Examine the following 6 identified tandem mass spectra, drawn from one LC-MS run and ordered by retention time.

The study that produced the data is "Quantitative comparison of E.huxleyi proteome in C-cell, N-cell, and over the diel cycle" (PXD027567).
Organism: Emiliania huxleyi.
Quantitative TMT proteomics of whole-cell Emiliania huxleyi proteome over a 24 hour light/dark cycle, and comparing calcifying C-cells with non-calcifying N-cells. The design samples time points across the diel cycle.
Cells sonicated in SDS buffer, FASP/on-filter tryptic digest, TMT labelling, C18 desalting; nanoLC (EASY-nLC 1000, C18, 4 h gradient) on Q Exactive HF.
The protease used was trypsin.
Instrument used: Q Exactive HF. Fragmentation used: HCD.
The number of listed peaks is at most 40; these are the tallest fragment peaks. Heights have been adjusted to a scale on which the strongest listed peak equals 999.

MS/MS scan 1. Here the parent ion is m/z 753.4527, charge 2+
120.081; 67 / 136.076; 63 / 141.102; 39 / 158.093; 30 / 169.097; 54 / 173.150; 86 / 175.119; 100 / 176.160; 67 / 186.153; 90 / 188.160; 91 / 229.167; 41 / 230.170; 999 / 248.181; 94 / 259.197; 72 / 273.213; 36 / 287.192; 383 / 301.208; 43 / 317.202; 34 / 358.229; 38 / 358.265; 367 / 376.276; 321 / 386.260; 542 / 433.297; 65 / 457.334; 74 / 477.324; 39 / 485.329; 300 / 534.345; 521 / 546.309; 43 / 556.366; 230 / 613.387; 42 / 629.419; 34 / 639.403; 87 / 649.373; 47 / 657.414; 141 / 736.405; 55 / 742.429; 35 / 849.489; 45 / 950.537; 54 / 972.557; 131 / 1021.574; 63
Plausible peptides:
  [TMT6plex]-GVVATLSDGTK[TMT6plex], probability 0.99
Peaks accounted for:
376.276 → y1
477.324 → y2
534.345 → y3
649.373 → y4
736.405 → y5
849.489 → y6
950.537 → y7
1021.574 → y8
287.192 → b1
386.260 → b2
485.329 → b3
556.366 → b4
657.414 → b5
972.557 → b8
639.403 → b5-18
259.197 → a1
358.265 → a2
457.334 → a3
629.419 → a5
230.170 → whole tag

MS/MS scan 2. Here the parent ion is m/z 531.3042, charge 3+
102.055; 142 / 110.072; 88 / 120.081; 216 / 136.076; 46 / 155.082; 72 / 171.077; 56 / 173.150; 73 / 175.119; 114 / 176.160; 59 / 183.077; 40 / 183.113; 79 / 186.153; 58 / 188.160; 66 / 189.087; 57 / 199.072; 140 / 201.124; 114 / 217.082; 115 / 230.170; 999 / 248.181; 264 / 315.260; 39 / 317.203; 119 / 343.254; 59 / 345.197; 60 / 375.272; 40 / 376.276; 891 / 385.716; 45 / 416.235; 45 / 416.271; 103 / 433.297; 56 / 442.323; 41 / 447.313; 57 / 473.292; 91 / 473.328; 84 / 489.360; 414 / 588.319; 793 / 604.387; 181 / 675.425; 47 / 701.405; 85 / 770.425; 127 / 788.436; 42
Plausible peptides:
  [TMT6plex]-SVGDLSEADLK[TMT6plex], probability 0.99
Peaks accounted for:
376.276 → y1
489.360 → y2
604.387 → y3
675.425 → y4
317.203 → b1
416.271 → b2
473.292 → b3
588.319 → b4
701.405 → b5
788.436 → b6
770.425 → b6-18
183.113 → int. LS-18
189.087 → int. SE-28
199.072 → int. SE-18
201.124 → int. LS
217.082 → int. SE
102.055 → E immonium
230.170 → whole tag

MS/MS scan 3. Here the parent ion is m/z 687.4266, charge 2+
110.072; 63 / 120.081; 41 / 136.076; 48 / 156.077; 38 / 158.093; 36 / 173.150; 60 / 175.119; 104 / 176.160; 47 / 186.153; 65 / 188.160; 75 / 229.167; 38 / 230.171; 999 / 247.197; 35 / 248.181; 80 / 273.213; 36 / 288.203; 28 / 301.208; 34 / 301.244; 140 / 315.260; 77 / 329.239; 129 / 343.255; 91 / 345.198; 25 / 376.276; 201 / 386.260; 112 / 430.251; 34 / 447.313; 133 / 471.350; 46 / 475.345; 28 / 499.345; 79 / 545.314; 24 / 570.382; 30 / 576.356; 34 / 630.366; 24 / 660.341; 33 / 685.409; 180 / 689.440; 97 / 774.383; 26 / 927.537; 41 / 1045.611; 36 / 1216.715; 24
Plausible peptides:
  [TMT6plex]-VGLADLEAK[TMT6plex], probability 0.99
Peaks accounted for:
376.276 → y1
447.313 → y2
576.356 → y3
689.440 → y4
1045.611 → y8
329.239 → b1
386.260 → b2
499.345 → b3
570.382 → b4
685.409 → b5
927.537 → b7
301.244 → a1
471.350 → a3
230.171 → whole tag

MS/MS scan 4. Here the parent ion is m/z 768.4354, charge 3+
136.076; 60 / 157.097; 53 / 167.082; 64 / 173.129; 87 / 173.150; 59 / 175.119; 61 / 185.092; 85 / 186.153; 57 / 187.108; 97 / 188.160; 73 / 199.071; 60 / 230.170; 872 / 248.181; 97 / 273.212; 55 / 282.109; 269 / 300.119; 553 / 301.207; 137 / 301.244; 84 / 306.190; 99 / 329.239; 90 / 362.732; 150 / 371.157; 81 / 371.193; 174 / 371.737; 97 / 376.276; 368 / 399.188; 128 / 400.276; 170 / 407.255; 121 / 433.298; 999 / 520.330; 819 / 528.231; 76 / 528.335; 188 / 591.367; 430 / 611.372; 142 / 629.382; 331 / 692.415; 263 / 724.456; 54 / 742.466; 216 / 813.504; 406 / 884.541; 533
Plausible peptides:
  [TMT6plex]-AVQTLAAPSDVESLTASGK[TMT6plex], probability 0.99
Peaks accounted for:
376.276 → y1
433.298 → y2
520.330 → y3
591.367 → y4
692.415 → y5
301.207 → b1
400.276 → b2
528.335 → b3
629.382 → b4
742.466 → b5
813.504 → b6
884.541 → b7
611.372 → b4-18
724.456 → b5-18
273.212 → a1
157.097 → int. PS-28
167.082 → int. PS-18
185.092 → int. PS
282.109 → int. PSD-18
300.119 → int. PSD
371.157 → int. APSD
399.188 → int. PSDV
528.231 → int. PSDVE
230.170 → whole tag

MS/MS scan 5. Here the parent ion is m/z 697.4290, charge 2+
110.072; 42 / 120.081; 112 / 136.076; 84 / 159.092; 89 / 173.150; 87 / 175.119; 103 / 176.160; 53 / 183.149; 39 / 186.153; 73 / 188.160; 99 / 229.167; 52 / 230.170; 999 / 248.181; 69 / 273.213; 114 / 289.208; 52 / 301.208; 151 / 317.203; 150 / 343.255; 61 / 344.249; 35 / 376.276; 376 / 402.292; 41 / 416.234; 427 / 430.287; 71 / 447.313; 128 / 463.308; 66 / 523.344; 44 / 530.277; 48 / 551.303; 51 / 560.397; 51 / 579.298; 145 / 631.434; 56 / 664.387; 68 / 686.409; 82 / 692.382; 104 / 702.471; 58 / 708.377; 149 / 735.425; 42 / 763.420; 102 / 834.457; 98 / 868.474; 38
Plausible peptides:
  [TMT6plex]-ADYLAALAK[TMT6plex], probability 0.99
Peaks accounted for:
376.276 → y1
447.313 → y2
560.397 → y3
631.434 → y4
702.471 → y5
301.208 → b1
416.234 → b2
579.298 → b3
692.382 → b4
763.420 → b5
834.457 → b6
430.287 → y2-17
273.213 → a1
551.303 → a3
664.387 → a4
735.425 → a5
136.076 → Y immonium
230.170 → whole tag

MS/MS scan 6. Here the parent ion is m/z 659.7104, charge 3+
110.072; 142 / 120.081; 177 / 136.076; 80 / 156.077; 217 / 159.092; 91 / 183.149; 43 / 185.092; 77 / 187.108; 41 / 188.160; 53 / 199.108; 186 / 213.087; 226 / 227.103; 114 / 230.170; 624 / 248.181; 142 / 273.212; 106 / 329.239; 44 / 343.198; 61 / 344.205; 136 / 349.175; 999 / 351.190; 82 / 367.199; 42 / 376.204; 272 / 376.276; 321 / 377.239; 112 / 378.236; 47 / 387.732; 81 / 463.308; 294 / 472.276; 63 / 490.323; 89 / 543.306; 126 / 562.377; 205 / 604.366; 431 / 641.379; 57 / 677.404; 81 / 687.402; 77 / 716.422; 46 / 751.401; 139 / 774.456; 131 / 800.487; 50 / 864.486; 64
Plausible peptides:
  [TMT6plex]-FLNM[Oxidation]LIPEPDVSK[TMT6plex], probability 0.99
Peaks accounted for:
376.276 → y1
463.308 → y2
562.377 → y3
677.404 → y4
774.456 → y5
387.732 → y5^2+
377.239 → b1
490.323 → b2
604.366 → b3
751.401 → b4
864.486 → b5
687.402 → b4-64
800.487 → b5-64
120.081 → F immonium
230.170 → whole tag